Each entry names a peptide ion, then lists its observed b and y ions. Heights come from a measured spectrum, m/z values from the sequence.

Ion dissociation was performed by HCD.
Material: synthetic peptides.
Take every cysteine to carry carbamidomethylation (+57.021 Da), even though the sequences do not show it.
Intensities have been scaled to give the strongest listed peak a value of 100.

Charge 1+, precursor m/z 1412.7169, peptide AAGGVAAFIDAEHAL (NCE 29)
340.198 27 y3
356.193 7 b5
427.230 13 b6
469.241 8 y4
498.267 17 b7
540.278 25 y5
645.336 24 b8
655.305 34 y6
758.420 16 b9
768.389 26 y7
873.446 22 b10
915.457 22 y8
944.484 15 b11
986.494 18 y9
1057.531 22 y10
1073.526 24 b12
1210.585 78 b13
1213.621 7 y12
1270.643 21 y13
1281.622 100 b14
1341.680 5 y14

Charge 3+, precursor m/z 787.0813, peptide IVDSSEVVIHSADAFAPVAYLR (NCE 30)
175.119 8 y1
213.160 78 b2
288.203 4 y2
328.187 26 b3
359.716 37 y6 2+
395.235 5 y7 2+
415.219 9 b4
451.266 7 y3
502.251 6 b5
522.303 16 y4
583.806 1 b11 2+
621.372 9 y5
631.293 6 b6
676.838 9 b13 2+
709.365 24 y13 2+
712.357 7 b14 2+
718.425 100 y6
730.362 12 b7
765.907 10 y14 2+
785.891 1 b15 2+
789.462 33 y7
815.441 11 y15 2+
821.410 1 b16 2+
829.430 3 b8
864.975 10 y16 2+
929.497 8 y17 2+
936.530 18 y8
942.514 1 b9
973.013 11 y18 2+
1007.567 15 y9
1016.529 20 y19 2+
1074.042 96 y20 2+
1079.573 2 b10
1122.594 14 y10
1123.576 27 y21 2+
1193.631 11 y11
1237.642 1 b12
1280.663 24 y12
1352.669 2 b13
1417.722 22 y13
1423.706 6 b14
1530.806 8 y14
1570.775 2 b15
1629.875 3 y15
1641.812 2 b16

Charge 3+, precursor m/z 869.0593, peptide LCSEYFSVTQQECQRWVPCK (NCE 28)
147.113 4 y1
252.136 2 y4 2+
274.122 44 b2
307.143 6 y2
361.154 8 b3
404.196 100 y3
490.197 7 b4
503.265 5 y4
695.821 2 y10 2+
759.851 4 y11 2+
810.375 15 y12 2+
859.909 17 y13 2+
903.425 34 y14 2+
976.959 41 y15 2+
1058.491 22 y16 2+
1123.012 12 y17 2+
1133.534 4 y8
1166.528 54 y18 2+
1246.543 7 y19 2+
1262.577 3 y9
1390.635 4 y10
1619.742 2 y12

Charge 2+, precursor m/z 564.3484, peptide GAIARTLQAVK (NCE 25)
129.066 1 b2
147.113 72 y1
242.150 6 b3
246.181 23 y2
317.218 18 y3
406.243 19 b8 2+
441.761 65 b9 2+
445.277 8 y4
469.288 2 b5
491.296 16 b10 2+
500.319 12 y9 2+
570.336 4 b6
659.409 5 y6
683.420 13 b7
811.478 27 b8
815.510 3 y7
882.516 84 b9
886.547 6 y8
981.584 100 b10

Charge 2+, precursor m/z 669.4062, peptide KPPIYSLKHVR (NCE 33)
175.119 12 y1
226.155 11 b2
274.187 1 y2
411.246 5 y3
436.292 1 b4
451.764 3 y7 2+
508.306 2 y8 2+
539.341 3 y4
556.832 28 y9 2+
605.359 100 y10 2+
652.425 1 y5
739.457 8 y6
799.471 1 b7
902.521 16 y7
1015.605 8 y8
1112.657 47 y9
1209.710 5 y10

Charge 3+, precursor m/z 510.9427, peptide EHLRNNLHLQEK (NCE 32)
147.113 59 y1
259.153 4 y4 2+
267.109 39 b2
276.155 24 y2
327.682 31 y5 2+
380.193 8 b3
382.694 34 b6 2+
384.224 10 y6 2+
404.214 19 y3
439.236 21 b7 2+
498.267 12 y8 2+
507.765 68 b8 2+
517.298 65 y4
564.307 38 b9 2+
576.318 42 y9 2+
628.336 43 b10 2+
632.860 100 y10 2+
654.357 76 y5
692.858 29 b11 2+
701.389 14 y11 2+
764.380 33 b6
767.441 7 y6
877.464 45 b7
881.484 7 y7
1014.523 9 b8

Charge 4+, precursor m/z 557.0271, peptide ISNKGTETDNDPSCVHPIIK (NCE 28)
147.113 9 y1
201.123 13 b2
260.197 5 y2
350.864 8 y9 3+
365.690 4 b7 2+
389.206 3 y10 3+
416.214 5 b8 2+
427.220 2 y11 3+
433.749 2 y7 2+
470.334 17 y4
473.727 9 b9 2+
477.266 8 y8 2+
499.245 6 y13 3+
525.792 100 y9 2+
530.749 5 b10 2+
542.259 2 y14 3+
583.305 16 y10 2+
588.262 11 b11 2+
601.330 4 b6
607.393 8 y5
640.327 15 y11 2+
675.662 14 y18 3+
693.665 3 b19 3+
697.840 13 y12 2+
704.672 33 y19 3+
706.461 4 y6
730.373 12 b7
748.364 8 y13 2+
831.421 4 b8
866.492 5 y7
891.920 4 y16 2+
946.448 4 b9
953.524 5 y8
1050.576 9 y9
1175.517 2 b11